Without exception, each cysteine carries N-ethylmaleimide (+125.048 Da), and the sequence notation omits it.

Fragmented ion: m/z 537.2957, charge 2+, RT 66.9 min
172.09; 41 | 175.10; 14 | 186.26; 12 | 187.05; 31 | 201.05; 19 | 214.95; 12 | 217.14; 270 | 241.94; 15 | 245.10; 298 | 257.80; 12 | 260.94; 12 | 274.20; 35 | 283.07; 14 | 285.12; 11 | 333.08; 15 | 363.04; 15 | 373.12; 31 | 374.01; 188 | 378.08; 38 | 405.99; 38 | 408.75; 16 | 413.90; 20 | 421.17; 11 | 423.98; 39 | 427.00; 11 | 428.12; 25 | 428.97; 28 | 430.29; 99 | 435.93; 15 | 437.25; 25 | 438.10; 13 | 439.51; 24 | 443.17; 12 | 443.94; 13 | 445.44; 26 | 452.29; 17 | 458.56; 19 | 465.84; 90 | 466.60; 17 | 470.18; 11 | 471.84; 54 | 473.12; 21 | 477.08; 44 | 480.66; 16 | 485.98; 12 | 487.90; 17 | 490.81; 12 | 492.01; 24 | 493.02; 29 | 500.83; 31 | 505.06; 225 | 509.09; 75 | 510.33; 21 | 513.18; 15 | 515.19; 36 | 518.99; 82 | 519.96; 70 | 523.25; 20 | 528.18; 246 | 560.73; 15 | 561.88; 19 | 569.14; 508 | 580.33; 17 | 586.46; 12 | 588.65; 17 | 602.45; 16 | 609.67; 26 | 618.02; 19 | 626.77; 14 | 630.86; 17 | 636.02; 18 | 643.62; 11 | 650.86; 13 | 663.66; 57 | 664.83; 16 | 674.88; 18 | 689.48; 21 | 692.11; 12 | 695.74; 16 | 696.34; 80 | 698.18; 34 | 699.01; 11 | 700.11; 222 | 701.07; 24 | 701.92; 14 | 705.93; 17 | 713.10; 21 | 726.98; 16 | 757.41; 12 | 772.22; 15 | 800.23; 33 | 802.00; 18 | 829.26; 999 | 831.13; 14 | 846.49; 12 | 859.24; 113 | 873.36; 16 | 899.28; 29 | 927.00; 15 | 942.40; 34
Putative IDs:
  MIEMPVVVR: 0.99
Mods: none | Precursor error: -0.4 ppm | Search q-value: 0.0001 | Residues whose order the peaks leave open: P5-V6
Matched peaks:
mz,ion
829.26,y7+
569.14,y5+
245.10,b2+
217.14,a2+
528.18,precursor-H2O++
505.06,b4+
700.11,y6+
374.01,b3+
477.08,a4+
274.20,y2+
942.40,y8+
800.23,b7+
373.12,y3+
899.28,b8+

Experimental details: The protein sample was treated with trypsin for digestion. Fragmentation: CID; instrument: Orbitrap Fusion Lumos. Fragments were measured at unit resolution, so match them within 0.5 m/z.